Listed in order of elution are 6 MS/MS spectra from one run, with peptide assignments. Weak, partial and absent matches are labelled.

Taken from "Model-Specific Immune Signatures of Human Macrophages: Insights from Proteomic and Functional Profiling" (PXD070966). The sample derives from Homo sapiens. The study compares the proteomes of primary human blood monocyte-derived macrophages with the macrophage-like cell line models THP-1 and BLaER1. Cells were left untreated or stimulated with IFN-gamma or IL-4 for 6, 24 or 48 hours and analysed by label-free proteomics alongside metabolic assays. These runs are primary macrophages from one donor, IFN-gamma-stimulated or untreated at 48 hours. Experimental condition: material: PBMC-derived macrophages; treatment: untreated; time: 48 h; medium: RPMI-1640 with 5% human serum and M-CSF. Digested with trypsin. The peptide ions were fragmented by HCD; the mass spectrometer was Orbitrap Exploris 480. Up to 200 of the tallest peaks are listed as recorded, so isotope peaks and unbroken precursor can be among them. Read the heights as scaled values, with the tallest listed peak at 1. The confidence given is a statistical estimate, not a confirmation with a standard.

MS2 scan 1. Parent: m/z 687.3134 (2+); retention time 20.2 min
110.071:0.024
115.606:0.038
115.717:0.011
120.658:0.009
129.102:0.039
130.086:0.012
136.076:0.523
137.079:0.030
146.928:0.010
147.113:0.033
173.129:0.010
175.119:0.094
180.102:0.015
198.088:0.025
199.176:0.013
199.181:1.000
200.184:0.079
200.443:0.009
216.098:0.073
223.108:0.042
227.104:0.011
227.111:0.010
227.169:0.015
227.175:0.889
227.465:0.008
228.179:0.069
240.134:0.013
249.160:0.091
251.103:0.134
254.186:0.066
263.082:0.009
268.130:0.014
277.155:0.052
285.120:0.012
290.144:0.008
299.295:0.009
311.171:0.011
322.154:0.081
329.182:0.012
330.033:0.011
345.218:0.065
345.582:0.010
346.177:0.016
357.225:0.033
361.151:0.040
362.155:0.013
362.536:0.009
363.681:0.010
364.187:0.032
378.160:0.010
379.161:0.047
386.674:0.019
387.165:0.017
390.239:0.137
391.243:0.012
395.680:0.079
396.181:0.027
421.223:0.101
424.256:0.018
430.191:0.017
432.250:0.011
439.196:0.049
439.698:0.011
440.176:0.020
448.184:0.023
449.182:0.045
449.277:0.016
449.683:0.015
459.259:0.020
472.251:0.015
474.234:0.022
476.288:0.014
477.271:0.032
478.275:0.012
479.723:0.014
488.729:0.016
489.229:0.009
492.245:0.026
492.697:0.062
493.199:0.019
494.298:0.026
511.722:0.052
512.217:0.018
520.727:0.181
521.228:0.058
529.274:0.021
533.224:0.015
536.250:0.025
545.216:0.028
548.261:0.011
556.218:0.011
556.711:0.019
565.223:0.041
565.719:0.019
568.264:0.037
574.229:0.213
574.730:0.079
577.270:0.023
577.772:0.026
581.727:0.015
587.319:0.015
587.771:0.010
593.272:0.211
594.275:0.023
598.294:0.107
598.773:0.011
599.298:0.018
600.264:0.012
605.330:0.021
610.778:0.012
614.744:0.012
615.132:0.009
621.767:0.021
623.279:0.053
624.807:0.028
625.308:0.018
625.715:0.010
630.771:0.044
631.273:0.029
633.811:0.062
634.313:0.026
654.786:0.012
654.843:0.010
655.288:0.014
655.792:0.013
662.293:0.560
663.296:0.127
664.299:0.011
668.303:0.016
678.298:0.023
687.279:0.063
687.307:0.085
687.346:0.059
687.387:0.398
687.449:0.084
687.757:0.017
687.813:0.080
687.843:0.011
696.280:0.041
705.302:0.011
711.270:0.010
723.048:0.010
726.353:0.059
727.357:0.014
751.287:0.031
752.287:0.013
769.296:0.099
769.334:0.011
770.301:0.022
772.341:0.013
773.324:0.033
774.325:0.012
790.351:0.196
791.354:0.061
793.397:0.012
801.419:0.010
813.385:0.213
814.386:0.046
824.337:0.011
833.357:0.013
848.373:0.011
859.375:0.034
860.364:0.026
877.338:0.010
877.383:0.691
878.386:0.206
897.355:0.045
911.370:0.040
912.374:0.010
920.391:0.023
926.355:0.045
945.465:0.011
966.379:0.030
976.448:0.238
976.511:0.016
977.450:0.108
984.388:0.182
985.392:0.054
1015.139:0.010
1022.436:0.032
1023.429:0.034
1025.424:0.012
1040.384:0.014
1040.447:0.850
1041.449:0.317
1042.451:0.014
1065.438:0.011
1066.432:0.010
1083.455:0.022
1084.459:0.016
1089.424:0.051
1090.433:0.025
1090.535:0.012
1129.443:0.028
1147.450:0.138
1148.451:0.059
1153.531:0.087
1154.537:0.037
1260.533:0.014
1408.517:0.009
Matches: {"ILYSQC(+57.02)GDVM(+31.99)R": "90%"}
Modified residues: carbamidomethylation on C6 and dioxidation on M10
Error: +0.5 ppm
Fragment annotation: 136.076 -> imm. Y; 137.079 -> imm. Y isotope; 175.119 -> y1; 198.088 -> SQ-H2O internal; 199.181 -> a2; 200.184 -> a2 isotope; 216.098 -> SQ internal; 223.108 -> YS-CO internal; 227.175 -> b2; 228.179 -> b2 isotope; 249.160 -> LY-CO internal; 251.103 -> YS internal; 277.155 -> LY internal; 346.177 -> LYS-H2O internal; 361.151 -> YSQ-H2O internal; 362.155 -> YSQ-H2O internal isotope; 364.187 -> LYS internal; 379.161 -> YSQ internal; 390.239 -> b3; 391.243 -> b3 isotope; 440.176 -> y7-H2O^2+; 449.182 -> y7^2+; 449.277 -> a4; 449.683 -> y7^2+ isotope; 459.259 -> b4-H2O; 477.271 -> b4; 478.275 -> b4 isotope; 492.245 -> LYSQ internal; 492.697 -> y8^2+; 493.199 -> y8^2+ isotope; 565.223 -> y9-H2O^2+; 565.719 -> y9-H2O^2+ isotope; 574.229 -> y9^2+; 574.730 -> y9^2+ isotope; 587.319 -> b5-H2O; 605.330 -> b5; 621.767 -> y10-H2O^2+; 630.771 -> y10^2+; 631.273 -> y10^2+ isotope; 751.287 -> y6-H2O; 752.287 -> y6-H2O isotope; 769.296 -> y6; 770.301 -> y6 isotope; 897.355 -> y7; 966.379 -> y8-H2O; 984.388 -> y8; 985.392 -> y8 isotope; 1129.443 -> y9-H2O; 1147.450 -> y9; 1148.451 -> y9 isotope; 1260.533 -> y10

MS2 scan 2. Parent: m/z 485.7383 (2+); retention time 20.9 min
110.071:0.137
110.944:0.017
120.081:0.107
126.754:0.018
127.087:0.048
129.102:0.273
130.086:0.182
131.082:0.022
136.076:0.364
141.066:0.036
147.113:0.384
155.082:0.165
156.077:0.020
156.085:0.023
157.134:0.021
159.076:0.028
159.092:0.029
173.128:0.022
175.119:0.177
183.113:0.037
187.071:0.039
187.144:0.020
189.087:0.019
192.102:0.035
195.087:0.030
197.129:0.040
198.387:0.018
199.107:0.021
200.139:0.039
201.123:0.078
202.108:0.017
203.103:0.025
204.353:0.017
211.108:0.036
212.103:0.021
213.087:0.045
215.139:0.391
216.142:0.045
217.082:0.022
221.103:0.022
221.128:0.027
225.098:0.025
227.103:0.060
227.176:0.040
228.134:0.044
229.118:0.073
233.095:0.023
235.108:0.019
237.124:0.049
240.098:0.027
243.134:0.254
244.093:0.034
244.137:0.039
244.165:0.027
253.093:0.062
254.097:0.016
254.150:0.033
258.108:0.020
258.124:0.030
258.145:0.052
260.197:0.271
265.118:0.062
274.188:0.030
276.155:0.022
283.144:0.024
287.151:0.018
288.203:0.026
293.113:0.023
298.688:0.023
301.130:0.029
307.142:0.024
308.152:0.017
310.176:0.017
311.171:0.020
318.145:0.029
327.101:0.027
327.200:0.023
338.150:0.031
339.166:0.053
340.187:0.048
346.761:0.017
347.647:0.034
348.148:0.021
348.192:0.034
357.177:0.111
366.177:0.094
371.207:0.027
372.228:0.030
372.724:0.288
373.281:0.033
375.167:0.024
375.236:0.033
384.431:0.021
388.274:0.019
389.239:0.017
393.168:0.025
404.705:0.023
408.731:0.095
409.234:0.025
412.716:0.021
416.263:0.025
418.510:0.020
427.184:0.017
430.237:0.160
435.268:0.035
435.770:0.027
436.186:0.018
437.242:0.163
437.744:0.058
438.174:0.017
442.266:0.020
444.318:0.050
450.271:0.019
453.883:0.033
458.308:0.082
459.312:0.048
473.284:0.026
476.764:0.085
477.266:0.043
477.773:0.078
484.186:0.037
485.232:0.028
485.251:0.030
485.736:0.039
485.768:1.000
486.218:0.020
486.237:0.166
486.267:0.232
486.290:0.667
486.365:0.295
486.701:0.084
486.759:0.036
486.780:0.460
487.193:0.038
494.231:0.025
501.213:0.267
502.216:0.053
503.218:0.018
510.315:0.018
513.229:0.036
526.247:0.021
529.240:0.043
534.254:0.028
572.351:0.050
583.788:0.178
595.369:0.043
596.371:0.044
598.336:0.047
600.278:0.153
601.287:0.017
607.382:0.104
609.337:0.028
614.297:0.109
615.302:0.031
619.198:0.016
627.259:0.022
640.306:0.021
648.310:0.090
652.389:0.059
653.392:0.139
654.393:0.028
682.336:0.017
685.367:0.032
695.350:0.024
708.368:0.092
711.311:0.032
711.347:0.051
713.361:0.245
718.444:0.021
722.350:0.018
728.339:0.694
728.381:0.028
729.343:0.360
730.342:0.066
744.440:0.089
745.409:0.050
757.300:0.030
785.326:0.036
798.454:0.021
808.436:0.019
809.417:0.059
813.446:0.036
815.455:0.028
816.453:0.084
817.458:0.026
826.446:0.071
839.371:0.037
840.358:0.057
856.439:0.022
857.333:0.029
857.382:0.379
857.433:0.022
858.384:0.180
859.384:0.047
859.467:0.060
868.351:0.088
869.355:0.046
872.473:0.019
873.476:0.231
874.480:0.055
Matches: {"IENIYM(+31.99)R": "90%"}
Modified residues: dioxidation on M6
Error: +3.2 ppm
Species: Homo sapiens
Fragment annotation: 136.076 -> imm. Y; 175.119 -> y1; 215.139 -> a2; 216.142 -> a2 isotope; 243.134 -> b2; 244.137 -> b2 isotope; 338.150 -> y2; 339.166 -> b3-H2O; 357.177 -> b3; 485.736 -> precursor^2+; 501.213 -> y3; 502.216 -> y3 isotope; 503.218 -> y3 2nd isotope; 614.297 -> y4; 615.302 -> y4 isotope; 711.311 -> y5-NH3; 728.339 -> y5; 729.343 -> y5 isotope; 730.342 -> y5 2nd isotope; 839.371 -> y6-H2O; 840.358 -> y6-NH3; 857.382 -> y6; 858.384 -> y6 isotope; 859.384 -> y6 2nd isotope

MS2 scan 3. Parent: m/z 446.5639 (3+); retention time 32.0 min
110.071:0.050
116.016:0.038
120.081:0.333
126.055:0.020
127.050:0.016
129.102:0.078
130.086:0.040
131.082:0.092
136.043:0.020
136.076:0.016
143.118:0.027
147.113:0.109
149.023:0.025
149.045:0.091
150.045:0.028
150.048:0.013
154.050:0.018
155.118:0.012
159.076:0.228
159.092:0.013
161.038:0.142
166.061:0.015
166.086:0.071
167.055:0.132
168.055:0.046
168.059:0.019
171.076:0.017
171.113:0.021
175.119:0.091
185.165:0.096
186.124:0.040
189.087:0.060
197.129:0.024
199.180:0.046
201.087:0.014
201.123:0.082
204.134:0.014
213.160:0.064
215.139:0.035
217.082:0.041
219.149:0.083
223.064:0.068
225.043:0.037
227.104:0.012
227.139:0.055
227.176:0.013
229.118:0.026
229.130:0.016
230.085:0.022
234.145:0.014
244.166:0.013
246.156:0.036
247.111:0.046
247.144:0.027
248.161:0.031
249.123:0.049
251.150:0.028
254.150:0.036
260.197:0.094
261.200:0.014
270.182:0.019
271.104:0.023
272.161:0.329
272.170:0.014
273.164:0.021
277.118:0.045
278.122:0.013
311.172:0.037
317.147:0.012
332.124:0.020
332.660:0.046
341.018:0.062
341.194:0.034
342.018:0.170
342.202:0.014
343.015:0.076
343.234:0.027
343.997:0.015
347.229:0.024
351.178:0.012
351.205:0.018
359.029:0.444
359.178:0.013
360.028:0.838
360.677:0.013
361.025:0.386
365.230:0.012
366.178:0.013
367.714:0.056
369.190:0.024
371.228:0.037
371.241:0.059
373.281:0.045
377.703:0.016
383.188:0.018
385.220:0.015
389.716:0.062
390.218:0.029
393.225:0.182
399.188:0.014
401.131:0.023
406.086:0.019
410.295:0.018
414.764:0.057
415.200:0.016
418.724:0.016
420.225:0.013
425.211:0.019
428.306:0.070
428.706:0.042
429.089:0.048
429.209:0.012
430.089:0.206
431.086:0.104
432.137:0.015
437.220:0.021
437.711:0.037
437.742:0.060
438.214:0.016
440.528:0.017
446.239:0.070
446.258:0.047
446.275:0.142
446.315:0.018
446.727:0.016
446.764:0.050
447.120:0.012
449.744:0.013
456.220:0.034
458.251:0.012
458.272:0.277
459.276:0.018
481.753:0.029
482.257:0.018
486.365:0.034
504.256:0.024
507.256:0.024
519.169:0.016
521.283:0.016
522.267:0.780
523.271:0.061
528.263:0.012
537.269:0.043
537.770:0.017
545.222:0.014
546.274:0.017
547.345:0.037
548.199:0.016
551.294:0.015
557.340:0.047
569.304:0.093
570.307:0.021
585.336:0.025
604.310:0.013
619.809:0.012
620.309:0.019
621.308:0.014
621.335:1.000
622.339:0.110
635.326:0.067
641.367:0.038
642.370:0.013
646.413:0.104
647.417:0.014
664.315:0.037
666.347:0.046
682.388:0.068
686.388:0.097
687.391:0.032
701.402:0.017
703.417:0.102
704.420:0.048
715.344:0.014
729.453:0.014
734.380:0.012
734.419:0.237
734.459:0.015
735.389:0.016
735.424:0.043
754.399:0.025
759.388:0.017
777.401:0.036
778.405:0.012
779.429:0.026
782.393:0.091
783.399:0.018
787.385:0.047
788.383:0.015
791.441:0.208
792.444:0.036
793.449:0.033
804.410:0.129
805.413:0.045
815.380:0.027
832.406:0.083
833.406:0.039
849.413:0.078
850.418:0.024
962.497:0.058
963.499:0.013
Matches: {"VFELM(+31.99)TSLHTK": "40%"}
Fragment annotation: 110.071 -> imm. H; 120.081 -> imm. F; 129.102 -> y1-H2O; 130.086 -> y1-NH3; 147.113 -> y1; 219.149 -> a2; 247.144 -> b2; 248.161 -> y2; 385.220 -> y3; 425.211 -> y7^2+; 481.753 -> y8^2+; 482.257 -> y8^2+ isotope; 537.269 -> y9-H2O^2+; 537.770 -> y9-H2O^2+ isotope; 546.274 -> y9^2+; 585.336 -> y5; 619.809 -> y10^2+; 686.388 -> y6; 687.391 -> y6 isotope; 849.413 -> y7; 850.418 -> y7 isotope; 962.497 -> y8; 963.499 -> y8 isotope

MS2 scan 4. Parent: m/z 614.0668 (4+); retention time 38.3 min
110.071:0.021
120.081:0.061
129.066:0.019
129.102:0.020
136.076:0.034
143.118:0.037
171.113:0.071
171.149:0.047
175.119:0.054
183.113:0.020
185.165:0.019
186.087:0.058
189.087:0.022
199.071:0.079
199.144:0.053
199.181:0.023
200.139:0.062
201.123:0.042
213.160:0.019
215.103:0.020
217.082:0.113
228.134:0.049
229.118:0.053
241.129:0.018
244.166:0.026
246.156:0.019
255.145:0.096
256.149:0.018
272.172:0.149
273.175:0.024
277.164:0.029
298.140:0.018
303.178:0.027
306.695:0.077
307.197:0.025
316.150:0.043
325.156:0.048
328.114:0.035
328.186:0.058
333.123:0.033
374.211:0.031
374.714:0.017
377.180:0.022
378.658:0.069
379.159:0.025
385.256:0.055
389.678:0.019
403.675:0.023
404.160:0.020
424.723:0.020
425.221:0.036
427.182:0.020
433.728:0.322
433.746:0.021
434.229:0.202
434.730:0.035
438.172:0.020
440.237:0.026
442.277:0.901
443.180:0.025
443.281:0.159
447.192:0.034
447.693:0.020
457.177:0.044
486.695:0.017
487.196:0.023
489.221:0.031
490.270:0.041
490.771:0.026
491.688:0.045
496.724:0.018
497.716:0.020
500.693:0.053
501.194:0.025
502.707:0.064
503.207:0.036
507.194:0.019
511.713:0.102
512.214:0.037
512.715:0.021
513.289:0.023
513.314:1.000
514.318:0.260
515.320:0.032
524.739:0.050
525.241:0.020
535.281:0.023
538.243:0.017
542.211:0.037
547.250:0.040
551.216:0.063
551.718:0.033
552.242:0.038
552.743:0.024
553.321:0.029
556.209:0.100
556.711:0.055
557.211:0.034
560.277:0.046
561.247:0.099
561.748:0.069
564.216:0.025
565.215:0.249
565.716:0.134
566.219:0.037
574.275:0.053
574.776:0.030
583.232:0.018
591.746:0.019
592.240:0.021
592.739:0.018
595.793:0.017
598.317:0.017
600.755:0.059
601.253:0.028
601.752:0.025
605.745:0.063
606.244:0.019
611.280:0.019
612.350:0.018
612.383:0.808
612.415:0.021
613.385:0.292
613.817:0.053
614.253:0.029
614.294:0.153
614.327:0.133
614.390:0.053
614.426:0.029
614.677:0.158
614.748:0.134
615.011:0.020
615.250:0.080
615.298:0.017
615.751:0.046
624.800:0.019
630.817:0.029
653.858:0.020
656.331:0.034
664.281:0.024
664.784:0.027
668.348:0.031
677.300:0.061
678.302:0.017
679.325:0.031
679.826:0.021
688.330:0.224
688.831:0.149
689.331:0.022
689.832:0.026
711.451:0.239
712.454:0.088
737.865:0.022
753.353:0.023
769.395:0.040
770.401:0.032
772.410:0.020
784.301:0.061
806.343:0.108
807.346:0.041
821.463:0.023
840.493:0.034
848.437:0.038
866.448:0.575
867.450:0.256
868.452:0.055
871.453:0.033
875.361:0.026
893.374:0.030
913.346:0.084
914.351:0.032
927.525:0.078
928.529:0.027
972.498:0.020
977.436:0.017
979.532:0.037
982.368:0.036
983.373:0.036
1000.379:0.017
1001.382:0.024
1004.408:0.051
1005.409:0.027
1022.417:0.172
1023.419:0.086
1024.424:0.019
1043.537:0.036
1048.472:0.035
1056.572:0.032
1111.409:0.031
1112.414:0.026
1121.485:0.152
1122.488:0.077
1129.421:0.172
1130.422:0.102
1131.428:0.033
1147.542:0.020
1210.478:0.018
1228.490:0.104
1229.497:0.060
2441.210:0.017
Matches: {"AGGM(+15.99)ATTGK(+57.02)EAVLDVIPTDIHQR": "65%"}
Fragment annotation: 110.071 -> imm. H; 129.066 -> b2; 175.119 -> y1; 186.087 -> b3; 277.164 -> y4^2+; 303.178 -> y2; 328.186 -> VLD internal; 333.123 -> b4; 404.160 -> b5; 424.723 -> y7-H2O^2+; 433.728 -> y7^2+; 434.229 -> y7^2+ isotope; 434.730 -> y7^2+ 2nd isotope; 440.237 -> y3; 487.196 -> b6-H2O; 489.221 -> b10^2+; 490.270 -> y8^2+; 490.771 -> y8^2+ isotope; 524.739 -> b11^2+; 525.241 -> b11^2+ isotope; 553.321 -> y4; 574.275 -> b12^2+; 574.776 -> b12^2+ isotope; 630.817 -> b13^2+; 653.858 -> y11^2+; 668.348 -> y5; 679.325 -> b14-H2O^2+; 679.826 -> b14-H2O^2+ isotope; 688.330 -> b14^2+; 688.831 -> b14^2+ isotope; 689.331 -> b14^2+ 2nd isotope; 689.832 -> b14^2+ 3rd isotope; 737.865 -> b15^2+; 769.395 -> y6; 770.401 -> y6 isotope; 848.437 -> y7-H2O; 866.448 -> y7; 867.450 -> y7 isotope; 868.452 -> y7 2nd isotope; 977.436 -> b10; 979.532 -> y8; 1048.472 -> b11; 1147.542 -> b12

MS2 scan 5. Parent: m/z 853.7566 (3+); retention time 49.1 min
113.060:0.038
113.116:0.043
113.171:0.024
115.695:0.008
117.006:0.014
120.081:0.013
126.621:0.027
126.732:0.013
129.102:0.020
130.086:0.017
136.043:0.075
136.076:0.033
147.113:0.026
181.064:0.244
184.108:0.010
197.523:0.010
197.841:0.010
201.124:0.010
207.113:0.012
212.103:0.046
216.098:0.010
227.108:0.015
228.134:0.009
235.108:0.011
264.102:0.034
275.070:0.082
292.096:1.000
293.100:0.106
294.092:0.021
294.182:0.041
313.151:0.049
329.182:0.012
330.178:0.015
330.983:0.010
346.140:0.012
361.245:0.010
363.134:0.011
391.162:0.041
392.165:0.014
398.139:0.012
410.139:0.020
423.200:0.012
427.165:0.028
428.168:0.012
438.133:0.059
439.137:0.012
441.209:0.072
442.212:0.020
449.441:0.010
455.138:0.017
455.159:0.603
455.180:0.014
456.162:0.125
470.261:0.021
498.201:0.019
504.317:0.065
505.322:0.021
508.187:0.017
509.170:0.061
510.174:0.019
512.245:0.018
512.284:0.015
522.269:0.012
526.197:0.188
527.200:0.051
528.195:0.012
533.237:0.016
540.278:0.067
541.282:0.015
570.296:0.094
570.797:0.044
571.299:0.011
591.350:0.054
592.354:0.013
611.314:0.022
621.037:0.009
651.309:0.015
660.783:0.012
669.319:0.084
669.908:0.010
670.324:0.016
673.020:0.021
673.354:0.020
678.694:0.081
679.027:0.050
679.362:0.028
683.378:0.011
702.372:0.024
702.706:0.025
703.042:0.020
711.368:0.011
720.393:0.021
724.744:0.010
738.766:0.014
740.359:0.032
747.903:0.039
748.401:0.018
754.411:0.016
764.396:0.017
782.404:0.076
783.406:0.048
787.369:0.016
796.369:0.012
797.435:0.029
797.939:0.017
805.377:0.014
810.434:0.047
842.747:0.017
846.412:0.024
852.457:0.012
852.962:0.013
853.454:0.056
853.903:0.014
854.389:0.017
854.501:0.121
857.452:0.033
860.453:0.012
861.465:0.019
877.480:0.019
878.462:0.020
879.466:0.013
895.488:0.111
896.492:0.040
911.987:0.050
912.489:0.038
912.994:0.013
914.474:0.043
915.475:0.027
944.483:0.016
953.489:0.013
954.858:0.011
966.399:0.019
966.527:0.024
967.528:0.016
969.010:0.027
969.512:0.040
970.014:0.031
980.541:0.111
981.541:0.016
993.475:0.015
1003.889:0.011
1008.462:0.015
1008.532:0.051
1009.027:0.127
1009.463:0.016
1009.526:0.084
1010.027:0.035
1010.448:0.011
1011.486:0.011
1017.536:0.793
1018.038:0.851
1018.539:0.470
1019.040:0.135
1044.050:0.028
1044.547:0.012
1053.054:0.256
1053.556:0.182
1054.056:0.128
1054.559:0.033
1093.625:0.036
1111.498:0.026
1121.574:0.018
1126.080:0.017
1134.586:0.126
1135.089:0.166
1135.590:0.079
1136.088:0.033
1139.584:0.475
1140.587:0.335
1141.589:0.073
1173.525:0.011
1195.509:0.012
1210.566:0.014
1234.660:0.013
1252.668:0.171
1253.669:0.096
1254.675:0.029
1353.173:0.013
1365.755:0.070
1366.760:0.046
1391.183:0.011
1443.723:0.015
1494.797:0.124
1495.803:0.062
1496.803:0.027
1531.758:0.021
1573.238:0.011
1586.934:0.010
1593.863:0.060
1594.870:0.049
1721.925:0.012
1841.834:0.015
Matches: {"M(+31.99)QYAPNTQVEILPQGHESPIFK": "90%"}
Modified residues: dioxidation on M1
Error: +0.2 ppm
Species: Homo sapiens
Fragment annotation: 120.081 -> imm. F; 129.102 -> y1-H2O; 130.086 -> y1-NH3; 136.043 -> a1; 136.076 -> imm. Y; 147.113 -> y1; 184.108 -> PN-CO internal; 207.113 -> YA-CO internal; 212.103 -> PN internal; 216.098 -> NT internal; 228.134 -> QV internal; 235.108 -> YA internal; 264.102 -> a2; 275.070 -> b2-NH3; 292.096 -> b2; 293.100 -> b2 isotope; 294.182 -> y2; 313.151 -> PNT internal; 329.182 -> TQV internal; 427.165 -> a3; 428.168 -> a3 isotope; 438.133 -> b3-NH3; 439.137 -> b3-NH3 isotope; 441.209 -> PNTQ internal; 442.212 -> PNTQ internal isotope; 455.159 -> b3; 456.162 -> b3 isotope; 470.261 -> QVEI internal; 498.201 -> a4; 504.317 -> y4; 505.322 -> y4 isotope; 508.187 -> b4-H2O; 509.170 -> b4-NH3; 510.174 -> b4-NH3 isotope; 526.197 -> b4; 527.200 -> b4 isotope; 540.278 -> PNTQV internal; 541.282 -> PNTQV internal isotope; 570.296 -> y10^2+; 570.797 -> y10^2+ isotope; 571.299 -> y10^2+ 2nd isotope; 591.350 -> y5; 592.354 -> y5 isotope; 669.319 -> PNTQVE internal; 670.324 -> PNTQVE internal isotope; 683.378 -> y12^2+; 702.372 -> y19^3+; 702.706 -> y19^3+ isotope; 703.042 -> y19^3+ 2nd isotope; 720.393 -> y6; 747.903 -> y13^2+; 748.401 -> y13^2+ isotope; 797.435 -> y14^2+; 797.939 -> y14^2+ isotope; 857.452 -> y7; 861.465 -> y15^2+; 911.987 -> y16^2+; 912.489 -> y16^2+ isotope; 912.994 -> y16^2+ 2nd isotope; 914.474 -> y8; 915.475 -> y8 isotope; 966.399 -> b8; 969.010 -> y17^2+; 969.512 -> y17^2+ isotope; 970.014 -> y17^2+ 2nd isotope; 1008.532 -> y18-H2O^2+; 1009.027 -> y18-NH3^2+; 1009.526 -> y18-NH3^2+ isotope; 1010.027 -> y18-NH3^2+ 2nd isotope; 1017.536 -> y18^2+; 1018.038 -> y18^2+ isotope; 1018.539 -> y18^2+ 2nd isotope; 1019.040 -> y18^2+ 3rd isotope; 1044.050 -> y19-H2O^2+; 1044.547 -> y19-H2O^2+ isotope; 1053.054 -> y19^2+; 1053.556 -> y19^2+ isotope; 1054.056 -> y19^2+ 2nd isotope; 1054.559 -> y19^2+ 3rd isotope; 1121.574 -> y10-H2O; 1126.080 -> y20-NH3^2+; 1134.586 -> y20^2+; 1135.089 -> y20^2+ isotope; 1135.590 -> y20^2+ 2nd isotope; 1136.088 -> y20^2+ 3rd isotope; 1139.584 -> y10; 1140.587 -> y10 isotope; 1141.589 -> y10 2nd isotope; 1234.660 -> y11-H2O; 1252.668 -> y11; 1253.669 -> y11 isotope; 1254.675 -> y11 2nd isotope; 1365.755 -> y12; 1366.760 -> y12 isotope; 1494.797 -> y13; 1495.803 -> y13 isotope; 1496.803 -> y13 2nd isotope; 1593.863 -> y14; 1594.870 -> y14 isotope; 1721.925 -> y15

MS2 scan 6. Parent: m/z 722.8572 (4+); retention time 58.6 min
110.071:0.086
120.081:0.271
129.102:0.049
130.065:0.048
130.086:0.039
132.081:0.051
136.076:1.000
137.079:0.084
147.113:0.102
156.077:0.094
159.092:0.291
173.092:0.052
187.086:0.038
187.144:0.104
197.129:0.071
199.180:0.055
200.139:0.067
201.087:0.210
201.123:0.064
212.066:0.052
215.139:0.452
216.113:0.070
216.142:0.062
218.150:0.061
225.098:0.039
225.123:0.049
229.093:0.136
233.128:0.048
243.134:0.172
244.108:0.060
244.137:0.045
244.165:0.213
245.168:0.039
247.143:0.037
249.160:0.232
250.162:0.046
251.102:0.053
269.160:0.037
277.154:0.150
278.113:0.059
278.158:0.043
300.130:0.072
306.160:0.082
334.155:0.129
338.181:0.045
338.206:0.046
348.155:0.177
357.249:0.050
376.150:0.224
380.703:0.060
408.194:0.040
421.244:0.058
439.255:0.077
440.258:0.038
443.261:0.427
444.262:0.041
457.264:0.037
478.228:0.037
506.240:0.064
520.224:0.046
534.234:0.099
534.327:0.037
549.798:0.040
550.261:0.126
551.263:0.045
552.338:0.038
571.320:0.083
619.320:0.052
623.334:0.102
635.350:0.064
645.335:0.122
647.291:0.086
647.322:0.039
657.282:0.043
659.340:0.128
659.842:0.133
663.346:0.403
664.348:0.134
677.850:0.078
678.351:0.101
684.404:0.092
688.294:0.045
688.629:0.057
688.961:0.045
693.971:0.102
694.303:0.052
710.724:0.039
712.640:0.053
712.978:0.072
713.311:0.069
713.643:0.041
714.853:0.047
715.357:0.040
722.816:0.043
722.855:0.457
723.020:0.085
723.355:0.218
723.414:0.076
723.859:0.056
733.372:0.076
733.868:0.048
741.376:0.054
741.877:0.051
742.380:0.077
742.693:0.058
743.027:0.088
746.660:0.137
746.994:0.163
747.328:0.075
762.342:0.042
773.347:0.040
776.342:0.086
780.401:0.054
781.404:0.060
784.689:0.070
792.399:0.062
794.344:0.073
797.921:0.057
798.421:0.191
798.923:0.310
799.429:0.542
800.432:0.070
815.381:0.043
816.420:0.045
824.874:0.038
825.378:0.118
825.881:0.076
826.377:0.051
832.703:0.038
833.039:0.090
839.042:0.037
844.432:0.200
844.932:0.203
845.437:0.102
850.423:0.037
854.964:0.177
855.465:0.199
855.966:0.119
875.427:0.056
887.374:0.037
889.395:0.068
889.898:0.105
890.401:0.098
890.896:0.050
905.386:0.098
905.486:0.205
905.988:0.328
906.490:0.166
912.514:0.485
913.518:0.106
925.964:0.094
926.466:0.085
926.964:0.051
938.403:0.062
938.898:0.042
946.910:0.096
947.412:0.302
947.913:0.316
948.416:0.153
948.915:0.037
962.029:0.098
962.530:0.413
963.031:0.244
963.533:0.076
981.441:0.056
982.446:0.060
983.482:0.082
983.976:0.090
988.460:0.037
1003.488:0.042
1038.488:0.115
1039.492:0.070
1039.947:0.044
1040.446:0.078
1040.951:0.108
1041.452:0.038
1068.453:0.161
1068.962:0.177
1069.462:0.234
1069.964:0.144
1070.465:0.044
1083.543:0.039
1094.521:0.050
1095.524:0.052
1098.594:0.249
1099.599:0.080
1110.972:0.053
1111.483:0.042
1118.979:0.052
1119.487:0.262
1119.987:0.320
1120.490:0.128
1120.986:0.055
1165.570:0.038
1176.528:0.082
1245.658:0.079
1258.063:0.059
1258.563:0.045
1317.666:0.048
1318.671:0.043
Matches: {"HSLPDLPYDYGALEPHINAQIM(+15.99)QLH": "70%", "HSLPDLPYDYGALEP(+15.99)HINAQIMQLH": "10%", "HSLPDLPYDYGALEPH(+15.99)INAQIMQLH": "5%"}
Species: Homo sapiens
Fragment annotation, assuming the first: 110.071 -> imm. H; 136.076 -> imm. Y; 137.079 -> imm. Y isotope; 156.077 -> y1; 225.098 -> b2; 269.160 -> y2; 338.181 -> b3; 380.703 -> b7^2+; 550.261 -> b5; 551.263 -> b5 isotope; 635.350 -> a6; 645.335 -> b6-H2O; 659.340 -> y11^2+; 659.842 -> y11^2+ isotope; 663.346 -> b6; 664.348 -> b6 isotope; 714.853 -> y12-H2O^2+; 715.357 -> y12-H2O^2+ isotope; 722.855 -> precursor^4+; 742.693 -> y19^3+; 743.027 -> y19^3+ isotope; 780.401 -> y13^2+; 844.432 -> y15^2+; 844.932 -> y15^2+ isotope; 845.437 -> y15^2+ 2nd isotope; 925.964 -> y16^2+; 926.466 -> y16^2+ isotope; 926.964 -> y16^2+ 2nd isotope; 983.482 -> y17^2+; 983.976 -> y17^2+ isotope; 1038.488 -> b9; 1039.492 -> b9 isotope; 1317.666 -> y11; 1318.671 -> y11 isotope